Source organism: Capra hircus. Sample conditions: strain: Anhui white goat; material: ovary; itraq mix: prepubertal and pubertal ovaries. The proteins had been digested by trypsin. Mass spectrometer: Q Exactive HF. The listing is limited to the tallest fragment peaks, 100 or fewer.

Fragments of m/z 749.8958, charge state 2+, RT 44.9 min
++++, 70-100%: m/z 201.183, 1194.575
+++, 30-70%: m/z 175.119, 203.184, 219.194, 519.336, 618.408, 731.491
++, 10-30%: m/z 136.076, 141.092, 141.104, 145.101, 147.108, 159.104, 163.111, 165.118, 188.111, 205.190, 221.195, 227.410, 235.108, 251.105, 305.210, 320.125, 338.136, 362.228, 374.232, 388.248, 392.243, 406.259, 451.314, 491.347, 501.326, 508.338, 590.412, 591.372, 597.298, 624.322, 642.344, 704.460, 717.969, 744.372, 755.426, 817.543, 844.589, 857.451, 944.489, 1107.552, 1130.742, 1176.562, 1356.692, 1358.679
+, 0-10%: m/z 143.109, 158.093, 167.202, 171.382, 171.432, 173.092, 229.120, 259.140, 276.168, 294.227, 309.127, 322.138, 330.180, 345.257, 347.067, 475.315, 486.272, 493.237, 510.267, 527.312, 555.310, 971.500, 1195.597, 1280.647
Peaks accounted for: 136.076 (immonium Y) | 158.093 (y1-NH3) | 175.119 (y1) | 259.140 (y2-NH3) | 276.168 (y2) | 330.180 (y3-NH3) | 392.243 (b1) | 493.237 (y4-NH3) | 510.267 (y4) | 527.312 (a2) | 555.310 (b2) | 597.298 (y5) | 624.322 (b3-H2O) | 642.344 (b3) | 744.372 (y6) | 755.426 (b4) | 857.451 (y7) | 944.489 (y8) | 971.500 (b6-H2O) | 1107.552 (y9)
Best hit: [iTRAQ8plex]-SYSIFSYATR (very high, 99%)
PTMs: an iTRAQ 8-plex tag on the N-terminus | Formula: C62[13C]7H103N16[15N]O20 | Error: -0.0 ppm | Matched intensity: 21% | Bonds covered: 8 of 9 | Order not shown by the fragments: Y7-A8